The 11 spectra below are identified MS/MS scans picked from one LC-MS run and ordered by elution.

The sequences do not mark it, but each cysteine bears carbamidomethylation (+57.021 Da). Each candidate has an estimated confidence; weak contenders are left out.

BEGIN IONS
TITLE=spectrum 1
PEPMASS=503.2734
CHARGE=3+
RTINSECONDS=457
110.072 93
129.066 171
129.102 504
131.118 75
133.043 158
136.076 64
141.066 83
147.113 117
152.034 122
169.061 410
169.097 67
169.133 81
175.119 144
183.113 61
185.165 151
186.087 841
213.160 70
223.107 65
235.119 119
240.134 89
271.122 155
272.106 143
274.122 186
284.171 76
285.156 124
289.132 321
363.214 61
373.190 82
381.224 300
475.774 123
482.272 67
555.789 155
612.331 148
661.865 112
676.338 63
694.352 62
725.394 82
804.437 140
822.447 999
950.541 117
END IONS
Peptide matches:
1. GQVLCKPGSVTPHK, probability 0.99
Peaks accounted for: imm(H) (110.072) | y1-H2O (129.102) | imm(C(cam)) (133.043) | y1 (147.113) | b2-NH3 (169.061) | internal VL-CO (185.165) | b2 (186.087) | internal VL (213.160) | internal PH (235.119) | internal LC (274.122) | y2 (284.171) | b3 (285.156) | internal CK (289.132) | y3-H2O (363.214) | internal VLC (373.190) | y3 (381.224) | y9++ (475.774) | y4 (482.272) | y10++ (555.789) | y11++ (612.331) | y12++ (661.865) | y7 (725.394) | y8-H2O (804.437) | y8 (822.447) | y9 (950.541)

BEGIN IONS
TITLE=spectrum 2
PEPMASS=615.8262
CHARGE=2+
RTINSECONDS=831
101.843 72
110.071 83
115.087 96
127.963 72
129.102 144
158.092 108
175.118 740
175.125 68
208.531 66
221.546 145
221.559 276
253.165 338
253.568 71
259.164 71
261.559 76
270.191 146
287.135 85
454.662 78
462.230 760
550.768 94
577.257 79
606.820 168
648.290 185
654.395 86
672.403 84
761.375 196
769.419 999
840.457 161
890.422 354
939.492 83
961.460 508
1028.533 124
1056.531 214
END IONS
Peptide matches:
1. LRAELADASER, probability 0.99
Peaks accounted for: y1-NH3 (158.092) | y1 (175.118) | b2-NH3 (253.165) | b2 (270.191) | y2-NH3 (287.135) | y4 (462.230) | y10-NH3++ (550.768) | y5 (577.257) | prec-H2O++ (606.820) | y6 (648.290) | b6 (654.395) | y7 (761.375) | b7 (769.419) | b8 (840.457) | y8 (890.422) | y9 (961.460) | a10 (1028.533) | b10 (1056.531)

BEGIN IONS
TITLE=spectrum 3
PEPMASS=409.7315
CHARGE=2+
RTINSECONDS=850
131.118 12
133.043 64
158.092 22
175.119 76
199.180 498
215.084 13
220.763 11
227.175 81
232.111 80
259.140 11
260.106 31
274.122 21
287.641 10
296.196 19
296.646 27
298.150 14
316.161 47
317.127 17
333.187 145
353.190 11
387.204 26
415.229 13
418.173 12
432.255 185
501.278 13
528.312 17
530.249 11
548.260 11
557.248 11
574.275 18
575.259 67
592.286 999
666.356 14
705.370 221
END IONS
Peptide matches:
1. IICVGTR, probability 0.99
Peaks accounted for: imm(C(cam)) (133.043) | y1-NH3 (158.092) | y1 (175.119) | a2 (199.180) | b2 (227.175) | internal CV-CO (232.111) | y2-NH3 (259.140) | internal CV (260.106) | internal IC (274.122) | y5-H2O++ (287.641) | y5++ (296.646) | y3-NH3 (316.161) | internal CVG (317.127) | y3 (333.187) | y6++ (353.190) | b3 (387.204) | y4-NH3 (415.229) | internal CVGT (418.173) | y4 (432.255) | y5-H2O (574.275) | y5-NH3 (575.259) | y5 (592.286) | y6 (705.370)

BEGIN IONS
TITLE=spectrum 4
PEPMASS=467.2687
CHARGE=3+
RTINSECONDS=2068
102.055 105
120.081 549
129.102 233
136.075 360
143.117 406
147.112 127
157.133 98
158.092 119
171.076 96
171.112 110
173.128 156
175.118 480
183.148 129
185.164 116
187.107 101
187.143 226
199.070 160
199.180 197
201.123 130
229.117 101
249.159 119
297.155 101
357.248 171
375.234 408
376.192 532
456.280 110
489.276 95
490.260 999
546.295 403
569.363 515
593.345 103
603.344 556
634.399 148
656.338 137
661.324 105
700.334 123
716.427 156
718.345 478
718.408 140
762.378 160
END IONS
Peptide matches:
1. KVLDLIGDGLSNR, probability 0.99
Peaks accounted for: y1-NH3 (158.092) | y1 (175.118) | y3 (376.192) | b4 (456.280) | y4 (489.276) | y5 (546.295) | b5 (569.363) | y6 (661.324) | y7-H2O (700.334) | y7 (718.345)

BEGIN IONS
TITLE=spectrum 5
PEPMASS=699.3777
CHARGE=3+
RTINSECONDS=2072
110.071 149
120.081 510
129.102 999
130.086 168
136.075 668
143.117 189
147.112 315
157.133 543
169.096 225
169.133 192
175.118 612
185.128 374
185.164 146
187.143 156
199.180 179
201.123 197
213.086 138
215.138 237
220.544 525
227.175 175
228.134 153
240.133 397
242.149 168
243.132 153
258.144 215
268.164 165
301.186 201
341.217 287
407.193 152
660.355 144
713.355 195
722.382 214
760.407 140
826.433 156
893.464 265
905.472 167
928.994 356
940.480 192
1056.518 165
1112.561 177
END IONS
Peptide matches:
1. [Gln->pyro-Glu]-QKPGQSRLELAGATVGIMEK, probability 0.90
Peaks accounted for: y1-H2O (129.102) | y1-NH3 (130.086) | y1 (147.112) | b3++ (169.096) | b2 (240.133) | internal LAG (242.149) | y2-H2O (258.144) | y3 (407.193) | b13++ (660.355) | b15++ (760.407) | y9 (905.472) | y18++ (928.994)

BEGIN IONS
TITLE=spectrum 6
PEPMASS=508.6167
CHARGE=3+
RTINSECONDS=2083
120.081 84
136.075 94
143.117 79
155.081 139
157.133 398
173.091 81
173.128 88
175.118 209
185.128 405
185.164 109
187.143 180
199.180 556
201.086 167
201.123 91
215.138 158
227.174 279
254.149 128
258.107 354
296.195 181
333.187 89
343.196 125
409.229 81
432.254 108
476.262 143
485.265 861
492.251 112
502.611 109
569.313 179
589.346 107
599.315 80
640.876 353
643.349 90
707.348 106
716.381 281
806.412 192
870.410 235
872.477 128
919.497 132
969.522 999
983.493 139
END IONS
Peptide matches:
1. IAAEGLPGVFHVSAR, probability 0.99
Peaks accounted for: imm(F) (120.081) | internal PG (155.081) | a2 (157.133) | internal AE-CO (173.091) | y1 (175.118) | b2 (185.128) | internal AE (201.086) | internal PGV (254.149) | internal AEG (258.107) | y3 (333.187) | y4 (432.254) | y9-H2O++ (476.262) | y9++ (485.265) | prec-H2O+++ (502.611) | y5 (569.313) | y6 (716.381) | y8 (872.477) | y9 (969.522)

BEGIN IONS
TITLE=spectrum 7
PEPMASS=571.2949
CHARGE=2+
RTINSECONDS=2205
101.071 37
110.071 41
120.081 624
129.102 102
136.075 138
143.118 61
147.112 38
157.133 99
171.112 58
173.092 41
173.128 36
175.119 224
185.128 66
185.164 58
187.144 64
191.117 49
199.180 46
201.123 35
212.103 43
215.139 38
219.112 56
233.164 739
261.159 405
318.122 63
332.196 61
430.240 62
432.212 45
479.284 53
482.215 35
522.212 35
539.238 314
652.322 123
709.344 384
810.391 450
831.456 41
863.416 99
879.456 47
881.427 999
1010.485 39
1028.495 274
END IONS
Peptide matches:
1. IFATGLGFCR, probability 0.99
Peaks accounted for: imm(F) (120.081) | internal GL-CO (143.118) | internal GL (171.112) | internal AT (173.092) | y1 (175.119) | internal FA-CO (191.117) | internal FA (219.112) | a2 (233.164) | b2 (261.159) | y2-NH3 (318.122) | b3 (332.196) | y8-H2O++ (432.212) | y3 (482.215) | y4-NH3 (522.212) | y4 (539.238) | y5 (652.322) | y6 (709.344) | y7 (810.391) | y8-H2O (863.416) | y8 (881.427) | y9-H2O (1010.485) | y9 (1028.495)

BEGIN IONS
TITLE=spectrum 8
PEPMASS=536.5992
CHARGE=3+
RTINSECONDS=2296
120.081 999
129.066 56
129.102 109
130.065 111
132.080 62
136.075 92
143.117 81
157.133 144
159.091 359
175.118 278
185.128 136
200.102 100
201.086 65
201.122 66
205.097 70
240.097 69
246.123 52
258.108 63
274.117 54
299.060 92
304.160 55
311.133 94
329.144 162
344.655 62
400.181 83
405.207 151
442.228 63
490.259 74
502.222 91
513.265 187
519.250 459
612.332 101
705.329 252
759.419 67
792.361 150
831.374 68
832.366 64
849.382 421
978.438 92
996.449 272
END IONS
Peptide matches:
1. LAEQAVFGSWNTER, probability 0.99
Peaks accounted for: imm(F) (120.081) | a2 (157.133) | imm(W) (159.091) | y1 (175.118) | b2 (185.128) | internal QA (200.102) | internal AE (201.086) | internal FG (205.097) | internal EQ-H2O (240.097) | internal SW-CO (246.123) | internal EQ (258.108) | internal SW (274.117) | y2 (304.160) | internal AEQ-H2O (311.133) | internal AEQ (329.144) | y5-NH3++ (344.655) | internal AEQA (400.181) | y3 (405.207) | b4 (442.228) | y4-NH3 (502.222) | b5 (513.265) | y4 (519.250) | b6 (612.332) | y5 (705.329) | y6 (792.361) | y7-H2O (831.374) | y7 (849.382) | y8-H2O (978.438) | y8 (996.449)

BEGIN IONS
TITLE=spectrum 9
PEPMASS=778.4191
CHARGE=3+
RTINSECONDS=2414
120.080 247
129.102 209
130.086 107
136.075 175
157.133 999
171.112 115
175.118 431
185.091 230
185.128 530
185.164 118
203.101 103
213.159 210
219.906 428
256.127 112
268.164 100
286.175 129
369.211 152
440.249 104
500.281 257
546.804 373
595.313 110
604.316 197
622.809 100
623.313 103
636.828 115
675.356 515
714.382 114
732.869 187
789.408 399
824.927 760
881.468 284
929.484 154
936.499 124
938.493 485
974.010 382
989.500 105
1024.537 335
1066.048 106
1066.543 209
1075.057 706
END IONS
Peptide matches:
1. AITTANLALDAADRHWIPVER, probability 0.99
Peaks accounted for: a2 (157.133) | y1 (175.118) | internal TT-H2O (185.091) | b2 (185.128) | internal TT (203.101) | b3-H2O (268.164) | b3 (286.175) | b4-H2O (369.211) | b5-H2O (440.249) | y4 (500.281) | y8++ (546.804) | y9-H2O++ (595.313) | y9++ (604.316) | y11++ (675.356) | y12++ (732.869) | y13++ (789.408) | y14++ (824.927) | y15++ (881.468) | y16-H2O++ (929.484) | y7 (936.499) | y16++ (938.493) | y17++ (974.010) | y18++ (1024.537) | y19-H2O++ (1066.048) | y19-NH3++ (1066.543) | y19++ (1075.057)

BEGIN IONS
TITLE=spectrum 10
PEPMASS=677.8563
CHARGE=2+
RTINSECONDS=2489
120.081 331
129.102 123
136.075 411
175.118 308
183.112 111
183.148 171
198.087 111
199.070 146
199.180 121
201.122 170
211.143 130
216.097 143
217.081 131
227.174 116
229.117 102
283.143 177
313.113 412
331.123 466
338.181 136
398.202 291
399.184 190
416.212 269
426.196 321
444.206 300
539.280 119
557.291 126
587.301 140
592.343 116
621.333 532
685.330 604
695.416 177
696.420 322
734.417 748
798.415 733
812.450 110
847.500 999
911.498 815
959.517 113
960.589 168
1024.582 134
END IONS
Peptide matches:
1. GGTDILISM[Oxidation]IYR, probability 0.99
Peaks accounted for: imm(Y) (136.075) | y1 (175.118) | internal IS-H2O (183.112) | b3-H2O (198.087) | internal TD-H2O (199.070) | internal IL-CO (199.180) | internal IS (201.122) | b3 (216.097) | internal TD (217.081) | internal IL (227.174) | internal DI (229.117) | b4-H2O (313.113) | b4 (331.123) | y2 (338.181) | a5 (416.212) | b5-H2O (426.196) | b5 (444.206) | b6-H2O (539.280) | b6 (557.291) | y5-CH4SO (621.333) | y5 (685.330) | y6-CH4SO (734.417) | y6 (798.415) | y7-CH4SO (847.500) | y7 (911.498) | y8-CH4SO (960.589) | y8 (1024.582)

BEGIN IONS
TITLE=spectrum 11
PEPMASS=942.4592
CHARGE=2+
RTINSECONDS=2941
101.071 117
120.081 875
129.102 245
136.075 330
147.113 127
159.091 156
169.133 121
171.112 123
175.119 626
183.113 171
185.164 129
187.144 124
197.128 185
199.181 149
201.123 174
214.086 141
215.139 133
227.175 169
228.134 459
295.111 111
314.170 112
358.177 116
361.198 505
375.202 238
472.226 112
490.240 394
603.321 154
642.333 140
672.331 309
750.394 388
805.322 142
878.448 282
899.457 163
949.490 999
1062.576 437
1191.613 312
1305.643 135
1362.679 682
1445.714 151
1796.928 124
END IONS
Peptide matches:
1. LNFM[Oxidation]GNEIAQFIEWR, probability 0.99
Peaks accounted for: imm(Q) (101.071) | imm(F) (120.081) | imm(W) (159.091) | y1 (175.119) | b2 (228.134) | internal FM[Oxidation] (295.111) | internal EIA (314.170) | b3-NH3 (358.177) | y2 (361.198) | b3 (375.202) | y3-H2O (472.226) | y3 (490.240) | y4 (603.321) | y5 (750.394) | b7-NH3 (805.322) | y6 (878.448) | y7 (949.490) | y8 (1062.576) | y9 (1191.613) | y10 (1305.643) | y11 (1362.679) | y12-CH4SO (1445.714)

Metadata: Sample details: organism: Homo sapiens; material: ancient dental calculus; protein fraction: insoluble (GuHCl). The protease used was trypsin.